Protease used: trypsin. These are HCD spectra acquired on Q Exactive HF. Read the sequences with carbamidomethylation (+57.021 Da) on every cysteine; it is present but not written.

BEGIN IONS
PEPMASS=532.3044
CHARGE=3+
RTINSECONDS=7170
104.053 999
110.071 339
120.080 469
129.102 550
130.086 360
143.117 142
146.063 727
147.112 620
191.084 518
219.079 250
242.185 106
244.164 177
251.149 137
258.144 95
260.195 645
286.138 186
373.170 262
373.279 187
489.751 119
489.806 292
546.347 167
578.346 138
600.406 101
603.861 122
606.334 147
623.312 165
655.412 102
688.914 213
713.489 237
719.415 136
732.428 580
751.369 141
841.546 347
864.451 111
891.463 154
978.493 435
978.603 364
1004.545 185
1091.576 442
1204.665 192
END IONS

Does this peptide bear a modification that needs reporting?
No modification to report.

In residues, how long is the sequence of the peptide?
The peptide has 14 residues.

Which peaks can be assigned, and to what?
y1 +K at 147.112, y2 +L at 260.195, y3 +I at 373.279, y5 +NI at 600.406, y6 +L at 713.489, y7 +Q at 841.546, y8 +H at 978.603, y8²⁺ at 489.806, y9²⁺ +L at 546.347, y10²⁺ +D at 603.861, y12²⁺ +GL at 688.914, y13²⁺ +S at 732.428, b2 +MS at 219.079, y1-H2O at 129.102, y1-NH3 at 130.086, y2-H2O at 242.185, a2 at 191.084, internal LH at 251.149, internal SGL at 258.144, internal GLD at 286.138, internal SGLD at 373.170, immonium M at 104.053, immonium H at 110.071

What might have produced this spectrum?
MSGLDLHQLNIILK (very strong)